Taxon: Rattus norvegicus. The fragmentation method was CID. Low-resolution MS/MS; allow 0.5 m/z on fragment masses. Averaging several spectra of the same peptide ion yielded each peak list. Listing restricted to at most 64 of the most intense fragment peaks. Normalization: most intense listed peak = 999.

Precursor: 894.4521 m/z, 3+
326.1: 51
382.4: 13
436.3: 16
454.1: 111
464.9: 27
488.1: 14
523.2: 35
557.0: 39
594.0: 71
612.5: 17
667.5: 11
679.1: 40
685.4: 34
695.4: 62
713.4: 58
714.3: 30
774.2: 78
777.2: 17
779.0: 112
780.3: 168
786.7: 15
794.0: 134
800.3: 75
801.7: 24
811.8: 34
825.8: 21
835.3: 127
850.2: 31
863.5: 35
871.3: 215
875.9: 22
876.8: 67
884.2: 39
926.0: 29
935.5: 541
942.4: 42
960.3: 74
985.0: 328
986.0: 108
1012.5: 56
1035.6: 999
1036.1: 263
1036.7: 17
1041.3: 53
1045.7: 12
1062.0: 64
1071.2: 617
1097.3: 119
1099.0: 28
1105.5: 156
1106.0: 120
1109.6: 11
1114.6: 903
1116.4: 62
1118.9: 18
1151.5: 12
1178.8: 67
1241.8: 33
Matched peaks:
1035.6 → y19^2+
1114.6 → y21^2+
1071.2 → y20^2+
935.5 → y17^2+
985.0 → y18^2+
871.3 → y16^2+
780.3 → y22-H2O^3+
1105.5 → y21-H2O^2+
835.3 → y15^2+
779.0 → y14^2+
454.1 → b4
800.3 → y7
1178.8 → y22^2+
695.4 → b7-H2O
713.4 → b7
1012.5 → b10
326.1 → b3
679.1 → y12^2+
557.0 → y10^2+
523.2 → b5-H2O
1241.8 → y11
464.9 → y8^2+
Peptide: Q[-17.0265]TLQSATVEAIEADEAIKGFSPQHK [almost certain, 99%]
Mods: cyclisation to pyroglutamate on Q1
Theoretical neutral mass: 2680.3344 Da
Share of listed intensity explained: 73%
Bond coverage: 14 of 24